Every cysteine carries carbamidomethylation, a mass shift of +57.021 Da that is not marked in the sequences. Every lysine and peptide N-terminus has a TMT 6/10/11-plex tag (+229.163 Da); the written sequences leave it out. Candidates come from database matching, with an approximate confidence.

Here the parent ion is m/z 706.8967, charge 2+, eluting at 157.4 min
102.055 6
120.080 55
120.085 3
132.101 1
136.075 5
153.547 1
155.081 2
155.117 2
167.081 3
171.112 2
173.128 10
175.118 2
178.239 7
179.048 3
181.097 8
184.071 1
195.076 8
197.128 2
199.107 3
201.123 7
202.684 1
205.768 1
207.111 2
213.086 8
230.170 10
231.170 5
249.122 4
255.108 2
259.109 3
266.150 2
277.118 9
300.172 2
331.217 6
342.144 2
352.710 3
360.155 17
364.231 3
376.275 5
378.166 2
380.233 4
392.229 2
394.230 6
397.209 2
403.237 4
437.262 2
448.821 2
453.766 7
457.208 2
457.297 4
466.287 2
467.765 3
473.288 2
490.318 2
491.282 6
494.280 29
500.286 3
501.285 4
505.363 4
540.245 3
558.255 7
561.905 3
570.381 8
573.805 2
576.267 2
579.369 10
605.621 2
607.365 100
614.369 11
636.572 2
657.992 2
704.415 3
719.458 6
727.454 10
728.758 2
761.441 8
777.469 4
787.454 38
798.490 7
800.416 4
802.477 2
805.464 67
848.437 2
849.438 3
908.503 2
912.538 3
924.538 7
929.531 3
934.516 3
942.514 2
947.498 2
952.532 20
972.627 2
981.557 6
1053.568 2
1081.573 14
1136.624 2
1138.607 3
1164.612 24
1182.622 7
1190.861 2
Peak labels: b3 = 607.37, b5 = 805.46, imm. F = 120.08, b5-H2O = 787.45, b2 = 494.28, b8-H2O = 1164.61, b6 = 952.53, internal TFE-H2O = 360.16, b7 = 1081.57, intact tag = 230.17, internal TV-CO = 173.13, a3 = 579.37, internal FE = 277.12, internal PT-H2O = 181.10, a6 = 924.54, b8 = 1182.62, internal TV = 201.12, b1 = 331.22, imm. E = 102.06, imm. Y = 136.08, y2 = 231.17, internal TF = 249.12, a5 = 777.47, b6-H2O = 934.52, internal PT = 199.11, b4 = 704.42, internal FE-H2O = 259.11, internal TFE = 378.17, a2 = 466.29, internal PTFET = 576.27, internal PT-CO = 171.11, y1 = 132.10
Candidate peptides:
* TYLPTFETVI | 99%
Monoisotopic mass: 1411.7802 Da
Share of listed intensity explained: 67%
Observed mass: 1411.779 Da

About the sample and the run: The specimen is from Felis catus. Conditions of this sample: material: kidney cortex. Protease for the digest: trypsin. The instrument used was Orbitrap Fusion Lumos.